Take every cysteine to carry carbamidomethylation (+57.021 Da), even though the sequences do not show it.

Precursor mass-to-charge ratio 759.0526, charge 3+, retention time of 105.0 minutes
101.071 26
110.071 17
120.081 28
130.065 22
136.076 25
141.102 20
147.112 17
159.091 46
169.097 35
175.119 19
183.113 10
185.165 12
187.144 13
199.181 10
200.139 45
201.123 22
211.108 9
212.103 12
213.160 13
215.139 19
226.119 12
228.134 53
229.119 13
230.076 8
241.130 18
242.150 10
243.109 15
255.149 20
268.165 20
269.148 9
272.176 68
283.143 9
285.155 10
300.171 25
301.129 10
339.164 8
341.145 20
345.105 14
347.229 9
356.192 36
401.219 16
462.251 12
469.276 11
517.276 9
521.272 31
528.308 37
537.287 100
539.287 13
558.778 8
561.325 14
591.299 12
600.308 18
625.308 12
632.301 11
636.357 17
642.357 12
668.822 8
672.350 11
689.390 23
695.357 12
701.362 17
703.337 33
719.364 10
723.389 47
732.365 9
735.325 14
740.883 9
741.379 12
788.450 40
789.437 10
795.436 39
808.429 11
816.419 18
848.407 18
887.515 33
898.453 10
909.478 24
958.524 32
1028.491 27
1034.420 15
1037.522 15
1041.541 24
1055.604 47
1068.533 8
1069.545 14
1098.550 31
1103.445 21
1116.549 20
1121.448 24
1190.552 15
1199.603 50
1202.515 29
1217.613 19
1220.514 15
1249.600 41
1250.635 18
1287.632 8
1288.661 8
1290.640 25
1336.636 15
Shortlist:
1. DNDFIYHESVPAVVQVDSIK	90%
Modified residues: none
Molecular formula: C102H155N25O34
Precursor error: +8.4 ppm
Intensity explained: 24%
Bonds covered: 12 of 19
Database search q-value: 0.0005
Residues the ladder does not order: D1-N2, F4-E8, P11-A12, S18-I19
Peak identities:
* 1055.604 = y10
* 788.450 = y7
* 528.308 = y10^2
* 887.515 = y8
* 1202.515 = b10-H2O
* 120.081 = immonium F
* 101.071 = immonium Q
* 136.076 = immonium Y
* 1121.448 = b9
* 689.390 = y6
* 1103.445 = b9-H2O
* 268.165 = internal-VPA
* 147.112 = y1
* 110.071 = immonium H
* 1220.514 = b10
* 1034.420 = b8
* 561.325 = y5
* 345.105 = b3
* 735.325 = b13-H2O^2
* 462.251 = y4
* 672.350 = y6-NH3
* 347.229 = y3
* 230.076 = b2

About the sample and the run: Enzyme: trypsin. For these spectra the fragmentation method was HCD.